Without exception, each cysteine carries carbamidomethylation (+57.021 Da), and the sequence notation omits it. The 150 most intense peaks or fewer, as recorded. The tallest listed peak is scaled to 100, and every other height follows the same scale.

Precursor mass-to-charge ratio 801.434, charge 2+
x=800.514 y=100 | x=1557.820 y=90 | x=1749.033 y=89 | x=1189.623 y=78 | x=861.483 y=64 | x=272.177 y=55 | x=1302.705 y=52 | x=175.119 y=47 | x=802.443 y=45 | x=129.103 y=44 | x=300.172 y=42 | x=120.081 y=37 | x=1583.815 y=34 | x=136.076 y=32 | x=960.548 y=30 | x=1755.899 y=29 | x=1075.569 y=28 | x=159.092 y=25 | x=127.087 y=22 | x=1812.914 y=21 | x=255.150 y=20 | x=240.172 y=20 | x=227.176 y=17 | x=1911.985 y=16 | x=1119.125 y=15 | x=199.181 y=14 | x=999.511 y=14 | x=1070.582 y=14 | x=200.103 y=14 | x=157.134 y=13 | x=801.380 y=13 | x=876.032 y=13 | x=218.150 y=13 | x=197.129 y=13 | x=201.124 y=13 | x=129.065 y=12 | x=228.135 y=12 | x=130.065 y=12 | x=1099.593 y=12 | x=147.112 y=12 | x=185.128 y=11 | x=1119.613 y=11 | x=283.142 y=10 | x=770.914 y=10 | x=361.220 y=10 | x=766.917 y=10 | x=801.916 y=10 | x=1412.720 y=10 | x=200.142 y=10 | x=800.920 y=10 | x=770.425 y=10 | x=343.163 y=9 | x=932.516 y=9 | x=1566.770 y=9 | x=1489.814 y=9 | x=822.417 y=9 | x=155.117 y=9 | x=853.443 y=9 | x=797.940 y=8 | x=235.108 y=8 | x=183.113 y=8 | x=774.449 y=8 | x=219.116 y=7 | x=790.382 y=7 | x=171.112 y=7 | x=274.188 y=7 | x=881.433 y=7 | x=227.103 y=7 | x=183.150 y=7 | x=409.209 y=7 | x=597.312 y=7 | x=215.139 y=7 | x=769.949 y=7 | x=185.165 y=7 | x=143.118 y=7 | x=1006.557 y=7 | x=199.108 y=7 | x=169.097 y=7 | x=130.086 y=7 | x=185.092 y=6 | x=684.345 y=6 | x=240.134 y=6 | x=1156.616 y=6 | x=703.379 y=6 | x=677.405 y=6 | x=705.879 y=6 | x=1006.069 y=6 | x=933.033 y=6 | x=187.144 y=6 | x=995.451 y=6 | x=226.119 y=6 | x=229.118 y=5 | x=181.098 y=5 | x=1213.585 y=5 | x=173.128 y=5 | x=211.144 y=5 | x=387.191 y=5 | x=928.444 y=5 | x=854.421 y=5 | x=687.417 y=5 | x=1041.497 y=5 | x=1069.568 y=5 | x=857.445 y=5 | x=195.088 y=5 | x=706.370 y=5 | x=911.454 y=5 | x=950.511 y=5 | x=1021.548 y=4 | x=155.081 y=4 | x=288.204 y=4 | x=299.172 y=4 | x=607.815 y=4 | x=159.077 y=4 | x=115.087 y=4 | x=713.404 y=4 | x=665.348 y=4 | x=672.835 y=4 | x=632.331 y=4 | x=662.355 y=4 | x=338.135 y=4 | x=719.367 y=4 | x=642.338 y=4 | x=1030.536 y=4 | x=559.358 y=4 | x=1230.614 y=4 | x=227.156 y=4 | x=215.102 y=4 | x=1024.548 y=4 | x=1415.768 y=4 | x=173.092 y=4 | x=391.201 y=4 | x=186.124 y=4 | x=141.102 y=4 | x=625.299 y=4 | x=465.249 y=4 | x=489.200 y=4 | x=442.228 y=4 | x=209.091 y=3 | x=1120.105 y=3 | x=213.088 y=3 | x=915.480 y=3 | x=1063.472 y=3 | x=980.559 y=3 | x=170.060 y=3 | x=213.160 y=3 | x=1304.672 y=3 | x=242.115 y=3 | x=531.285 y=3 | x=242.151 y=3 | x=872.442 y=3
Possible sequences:
1) WLINDVSSQVVSVR (confidence 0.99)
PTMs: none | Calculated monoisotopic mass: 1600.8573 Da | Explained intensity: 25% | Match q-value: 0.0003 | Neutral mass: 1600.853 Da | Order not fixed by the main ion series: W1-L2
What each peak is: immonium W at 159.092; y1 at 175.119; a2 at 272.177; y2 at 274.188; b2 at 300.172; internal-IND at 343.163; y3 at 361.220; internal-INDV at 442.228; y5 at 559.358; b5-NH3 at 625.299; y6 at 687.417; y7 at 774.449; y8 at 861.483; y9 at 960.548; y10 at 1075.569; y11 at 1189.623; y12 at 1302.705

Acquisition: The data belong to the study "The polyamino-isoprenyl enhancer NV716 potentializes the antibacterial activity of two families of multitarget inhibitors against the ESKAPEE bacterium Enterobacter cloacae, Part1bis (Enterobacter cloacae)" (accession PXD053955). The sample analysed here came from Enterobacter cloacae. Experimental condition: strain: ATCC 23355; material: cell lysate; extract: streptavidin enrichment of click-labelled proteins. Peptides were produced with trypsin as the protease. Tandem mass spectra were obtained on Q Exactive Plus. Where isotope peaks gave a fragment's charge, it was converted to its singly charged m/z.